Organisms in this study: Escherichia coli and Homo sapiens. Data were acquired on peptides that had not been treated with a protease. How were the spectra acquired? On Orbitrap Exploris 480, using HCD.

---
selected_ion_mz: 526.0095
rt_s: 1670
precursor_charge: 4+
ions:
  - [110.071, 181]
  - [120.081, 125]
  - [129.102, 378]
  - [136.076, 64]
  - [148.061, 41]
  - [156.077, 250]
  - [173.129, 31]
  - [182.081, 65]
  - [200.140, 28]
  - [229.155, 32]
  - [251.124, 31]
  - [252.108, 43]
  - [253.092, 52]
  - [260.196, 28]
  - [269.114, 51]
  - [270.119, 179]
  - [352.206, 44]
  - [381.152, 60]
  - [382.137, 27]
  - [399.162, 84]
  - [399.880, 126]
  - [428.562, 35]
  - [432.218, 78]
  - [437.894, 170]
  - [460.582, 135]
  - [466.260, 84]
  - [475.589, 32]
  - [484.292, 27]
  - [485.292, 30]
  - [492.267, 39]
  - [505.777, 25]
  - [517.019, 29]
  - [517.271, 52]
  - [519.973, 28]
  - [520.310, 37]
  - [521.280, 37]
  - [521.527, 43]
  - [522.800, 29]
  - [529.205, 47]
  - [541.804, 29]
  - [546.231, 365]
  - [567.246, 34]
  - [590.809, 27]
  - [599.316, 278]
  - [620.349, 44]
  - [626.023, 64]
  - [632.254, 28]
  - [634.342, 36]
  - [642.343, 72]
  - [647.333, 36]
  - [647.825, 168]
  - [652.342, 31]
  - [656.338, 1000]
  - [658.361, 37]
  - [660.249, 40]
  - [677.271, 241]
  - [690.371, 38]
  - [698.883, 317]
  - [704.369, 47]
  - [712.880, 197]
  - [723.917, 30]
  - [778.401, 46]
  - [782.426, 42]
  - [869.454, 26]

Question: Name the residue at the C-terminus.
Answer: Histidine, written H.

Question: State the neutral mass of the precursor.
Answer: 2100.009 Da, i.e. (m/z − 1.00728) × 4.

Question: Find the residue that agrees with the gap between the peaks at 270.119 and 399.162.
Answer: Spacing 129.043 -> glutamate (E), residue mass 129.043.

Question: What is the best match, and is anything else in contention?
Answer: NRQKYRHVDNIMFENH (confidence 0.99)

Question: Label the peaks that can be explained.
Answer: 110.07 (imm(H)), 120.08 (imm(F)), 136.08 (imm(Y)), 156.08 (y1), 252.11 (y2-H2O), 253.09 (y2-NH3), 270.12 (y2), 381.15 (y3-H2O), 382.14 (y3-NH3), 399.16 (y3), 399.88 (b9^3), 437.89 (b10^3), 475.59 (b11^3), 492.27 (b7^2), 529.21 (y4-NH3), 541.80 (b8^2), 546.23 (y4), 599.32 (b9^2), 647.33 (b10-H2O^2), 647.83 (b10-NH3^2), 656.34 (b10^2), 660.25 (y5-NH3), 677.27 (y5), 690.37 (b5), 704.37 (b11-NH3^2), 712.88 (b11^2), 778.40 (b12^2)

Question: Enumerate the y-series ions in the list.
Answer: y1, y2, y3, y4 and y5.

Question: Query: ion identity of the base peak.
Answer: Ion: b10^2. m/z: 656.338. Corresponds to the first 10 residues (NRQKYRHVDN), charge 2+.

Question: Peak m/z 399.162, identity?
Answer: Assignment for m/z 399.162: y3, i.e. the last 3 residues (ENH), charge 1+.